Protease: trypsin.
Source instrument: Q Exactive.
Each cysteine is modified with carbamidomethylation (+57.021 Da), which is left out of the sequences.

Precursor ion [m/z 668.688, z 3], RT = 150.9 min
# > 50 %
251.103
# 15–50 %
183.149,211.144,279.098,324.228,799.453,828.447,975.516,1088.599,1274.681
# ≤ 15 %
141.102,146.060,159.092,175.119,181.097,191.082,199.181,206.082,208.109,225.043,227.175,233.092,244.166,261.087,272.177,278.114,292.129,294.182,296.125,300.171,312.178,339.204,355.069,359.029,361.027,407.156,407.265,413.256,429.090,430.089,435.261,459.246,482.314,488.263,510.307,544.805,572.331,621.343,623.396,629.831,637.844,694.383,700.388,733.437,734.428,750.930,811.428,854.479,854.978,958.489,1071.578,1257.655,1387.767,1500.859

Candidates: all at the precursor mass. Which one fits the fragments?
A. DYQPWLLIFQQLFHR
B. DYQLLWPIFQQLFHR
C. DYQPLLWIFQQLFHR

C.

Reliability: 0.99
Marked peaks:
mz,ion
159.092,immonium W
175.119,y1+
183.149,int PL-CO
199.181,int LL-CO
211.144,int PL
227.175,int LL
251.103,a2+
261.087,b2-H2O+
272.177,int LW-CO
279.098,b2+
292.129,int YQ
300.171,int LW
312.178,y2+
324.228,int PLL
339.204,int QPL
407.156,b3+
413.256,int LLW
459.246,y3+
488.263,y7++
510.307,int PLLW
544.805,y8++
572.331,y4+
623.396,int PLLWI
637.844,y9++
694.383,y10++
700.388,y5+
750.930,y11++
799.453,y12++
811.428,y6-NH3+
828.447,y6+
854.978,y13-NH3++
958.489,y7-NH3+
975.516,y7+
1071.578,y8-NH3+
1088.599,y8+
1257.655,y9-NH3+
1274.681,y9+
1387.767,y10+
1500.859,y11+